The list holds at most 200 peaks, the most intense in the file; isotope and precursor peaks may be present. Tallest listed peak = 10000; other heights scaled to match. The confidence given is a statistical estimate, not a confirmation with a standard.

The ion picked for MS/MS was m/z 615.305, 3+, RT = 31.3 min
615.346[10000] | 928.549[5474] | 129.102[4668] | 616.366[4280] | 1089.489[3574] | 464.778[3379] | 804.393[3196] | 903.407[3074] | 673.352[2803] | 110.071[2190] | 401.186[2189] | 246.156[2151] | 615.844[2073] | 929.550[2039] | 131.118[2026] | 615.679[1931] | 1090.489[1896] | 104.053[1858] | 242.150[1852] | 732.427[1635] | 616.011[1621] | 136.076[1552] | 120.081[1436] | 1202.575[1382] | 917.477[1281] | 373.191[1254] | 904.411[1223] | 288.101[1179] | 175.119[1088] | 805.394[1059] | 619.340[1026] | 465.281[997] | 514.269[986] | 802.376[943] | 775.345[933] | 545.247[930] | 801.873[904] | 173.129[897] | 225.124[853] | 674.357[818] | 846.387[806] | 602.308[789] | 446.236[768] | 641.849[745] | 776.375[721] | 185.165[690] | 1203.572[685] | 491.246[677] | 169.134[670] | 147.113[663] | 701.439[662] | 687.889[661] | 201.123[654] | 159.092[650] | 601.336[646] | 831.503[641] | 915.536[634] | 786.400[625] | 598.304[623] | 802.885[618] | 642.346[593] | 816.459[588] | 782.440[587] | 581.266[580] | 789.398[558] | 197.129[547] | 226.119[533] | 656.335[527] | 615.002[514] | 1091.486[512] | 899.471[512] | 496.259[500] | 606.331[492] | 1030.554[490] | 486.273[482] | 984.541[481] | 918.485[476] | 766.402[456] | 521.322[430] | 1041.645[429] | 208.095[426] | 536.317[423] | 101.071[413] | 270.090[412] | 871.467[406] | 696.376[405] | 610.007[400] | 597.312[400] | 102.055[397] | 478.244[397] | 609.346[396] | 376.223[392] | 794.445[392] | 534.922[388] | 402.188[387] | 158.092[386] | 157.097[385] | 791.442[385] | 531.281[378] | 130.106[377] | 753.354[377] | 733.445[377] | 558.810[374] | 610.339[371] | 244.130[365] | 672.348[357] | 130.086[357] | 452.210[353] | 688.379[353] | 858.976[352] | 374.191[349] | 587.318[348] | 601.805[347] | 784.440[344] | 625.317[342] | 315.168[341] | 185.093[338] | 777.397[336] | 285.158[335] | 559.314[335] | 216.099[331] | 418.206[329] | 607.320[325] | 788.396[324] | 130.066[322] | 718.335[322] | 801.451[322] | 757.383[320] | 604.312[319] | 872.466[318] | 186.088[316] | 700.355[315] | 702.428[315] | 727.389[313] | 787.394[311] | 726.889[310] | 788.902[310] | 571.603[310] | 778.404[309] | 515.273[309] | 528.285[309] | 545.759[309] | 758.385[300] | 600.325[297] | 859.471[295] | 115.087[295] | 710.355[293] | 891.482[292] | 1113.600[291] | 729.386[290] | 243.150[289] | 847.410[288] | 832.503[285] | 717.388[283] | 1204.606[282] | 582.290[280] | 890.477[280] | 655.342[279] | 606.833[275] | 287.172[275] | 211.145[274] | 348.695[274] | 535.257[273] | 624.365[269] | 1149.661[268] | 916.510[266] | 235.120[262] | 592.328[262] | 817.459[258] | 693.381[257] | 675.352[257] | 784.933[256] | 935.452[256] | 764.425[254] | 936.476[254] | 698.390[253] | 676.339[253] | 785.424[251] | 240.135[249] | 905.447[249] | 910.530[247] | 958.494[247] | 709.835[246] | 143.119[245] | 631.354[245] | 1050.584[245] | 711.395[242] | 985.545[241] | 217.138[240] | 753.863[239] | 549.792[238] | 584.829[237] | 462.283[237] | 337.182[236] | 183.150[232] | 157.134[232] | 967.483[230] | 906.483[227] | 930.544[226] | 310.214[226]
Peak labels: 1089.489 y10; 903.407 y9; 110.071 imm(H); 401.186 int(PSCI); 246.156 y2; 1090.489 y10 13C; 242.150 b2; 136.076 imm(Y); 1202.575 y11; 904.411 y9 13C; 288.101 int(PSC); 175.119 y1; 514.269 int(PSCII); 802.376 y15++ 13C; 775.345 y7; 545.247 y10++; 801.873 y15++; 225.124 b2-NH3; 846.387 y8; 1203.572 y11 13C; 159.092 imm(W); 802.885 y15++ 13C2; 581.266 y5; 1091.486 y10 13C2; 101.071 imm(Q); 270.090 int(PSC-H2O); 534.922 y15+++; 402.188 int(PSCI) 13C; 158.092 y1-NH3; 753.354 y14++; 452.210 y9++; 418.206 y4; 718.335 y6; 186.088 int(GAG); 700.355 int(PSCIIW); 515.273 int(PSCII) 13C; 535.257 y15+++ 13C; 709.835 y13++
Top candidate: IQPSCIIWGAGHYGDAR
Conf.: 99%
Modifications: none
Molecular formula: C82H122N24O23S
Bond coverage: 13 of 16
Measured neutral mass: 1842.893 Da
Stretches of unproven order: I1-Q2, C5-I6, G14-D15

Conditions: The sample derives from Akkermansia muciniphila ATCC BAA-835. Conditions of this sample: strain: MucT (ATCC BAA-835); material: cells; medium: basal medium; treatment: vehicle control; time: 21 h. Digestion was done with trypsin. Data were collected with HCD fragmentation on Orbitrap Exploris 480.